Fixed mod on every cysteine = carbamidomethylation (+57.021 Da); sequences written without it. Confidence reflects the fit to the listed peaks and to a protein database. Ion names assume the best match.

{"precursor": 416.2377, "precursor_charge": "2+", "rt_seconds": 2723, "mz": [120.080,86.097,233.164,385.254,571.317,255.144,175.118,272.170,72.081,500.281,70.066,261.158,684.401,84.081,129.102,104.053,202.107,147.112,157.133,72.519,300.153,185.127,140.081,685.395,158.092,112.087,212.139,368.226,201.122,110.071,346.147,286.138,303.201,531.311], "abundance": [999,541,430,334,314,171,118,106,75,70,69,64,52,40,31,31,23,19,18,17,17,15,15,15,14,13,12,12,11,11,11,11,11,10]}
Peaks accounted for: 175.118: y1 +R, 272.170: y2 +P, 385.254: y3 +I, 500.281: y4 +D, 571.317: y5 +A, 684.401: y6 +L, 261.158: b2 +FL, 158.092: y1-17, 255.144: y2-17, 368.226: y3-17, 233.164: a2, 157.133: internal LA-28, 185.127: internal LA, 300.153: internal LAD, 70.066: imm. P, 86.097: imm. L/I, 112.087: imm. R-17, 120.080: imm. F
Likeliest peptide: FLADIPR [99%]
PTMs: none | Elemental formula: C39H62N10O10 | Monoisotopic mass: 830.4650 Da | Precursor mass error: -5.0 ppm | Cleavages seen: 6 of 6 | Protein match: Putative Phosphotransferase (NITMOv2_3741, A0A0K2GHM3) | Protein positions: 331-337 | Precursor neutral mass: 830.461 Da

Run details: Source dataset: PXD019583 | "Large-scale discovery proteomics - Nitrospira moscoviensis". Taxonomy: Nitrospira moscoviensis. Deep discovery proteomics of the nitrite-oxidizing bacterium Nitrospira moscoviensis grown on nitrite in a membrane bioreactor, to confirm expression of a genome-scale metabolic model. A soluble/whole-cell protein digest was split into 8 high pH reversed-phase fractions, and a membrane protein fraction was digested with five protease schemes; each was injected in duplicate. Experimental condition: run type: fraction series; strain: M-1; genome: NZ_CP011801.1; material: cells; medium: NOB mineral salts medium with nitrite; setting: membrane bioreactor, steady state; extract: soluble protein fraction, high pH reversed-phase fractionated; fraction: high pH fraction 6. The digesting enzyme was trypsin. Instrument of acquisition: Q Exactive.